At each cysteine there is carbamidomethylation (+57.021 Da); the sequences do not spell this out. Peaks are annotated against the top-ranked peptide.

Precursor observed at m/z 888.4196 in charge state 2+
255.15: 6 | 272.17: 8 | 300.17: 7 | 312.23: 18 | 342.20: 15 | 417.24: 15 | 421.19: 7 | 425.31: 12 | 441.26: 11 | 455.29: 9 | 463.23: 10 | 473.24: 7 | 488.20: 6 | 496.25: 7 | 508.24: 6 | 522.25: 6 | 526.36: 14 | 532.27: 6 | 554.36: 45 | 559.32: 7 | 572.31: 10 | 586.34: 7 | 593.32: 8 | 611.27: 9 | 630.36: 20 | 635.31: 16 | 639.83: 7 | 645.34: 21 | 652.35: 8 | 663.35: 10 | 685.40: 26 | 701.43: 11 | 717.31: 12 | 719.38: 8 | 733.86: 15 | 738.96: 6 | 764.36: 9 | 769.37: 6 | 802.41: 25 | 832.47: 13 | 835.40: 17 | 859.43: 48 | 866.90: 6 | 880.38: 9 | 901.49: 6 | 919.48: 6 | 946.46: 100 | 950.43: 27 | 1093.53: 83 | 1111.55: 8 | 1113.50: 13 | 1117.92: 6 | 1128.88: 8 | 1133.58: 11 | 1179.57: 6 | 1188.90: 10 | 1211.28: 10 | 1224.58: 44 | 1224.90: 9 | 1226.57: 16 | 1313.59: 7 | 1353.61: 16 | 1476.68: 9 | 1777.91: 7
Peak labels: 421.19 [y3], 764.36 [y6], 835.40 [y7], 950.43 [y8], 1113.50 [y9], 1226.57 [y10], 1313.59 [y11], 1476.68 [y12], 300.17 [b2], 463.23 [b3], 663.35 [b5], 645.34 [b5-18], 1224.58 [b10-18], 272.17 [a2]
Ranking: {"WLYSLYDAETLMDR": "99%"}
Calculated monoisotopic mass: 1774.8236 Da
Precursor error: +0.6 ppm
Intensity explained: 22%
From protein: Protein cereblon (CRBN, Q96SW2)
Organism: Homo sapiens
Observed mass: 1774.825 Da
Order not fixed by the main ion series: W1-L2, E9-L11, M12-R14

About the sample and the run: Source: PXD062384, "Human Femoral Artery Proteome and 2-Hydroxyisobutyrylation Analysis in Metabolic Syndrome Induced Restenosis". Source organism: Homo sapiens. Protease: trypsin. MS instrument: timsTOF Pro. These are deconvoluted peaks, so an ion of higher charge, the precursor included, can appear at its 1+ m/z.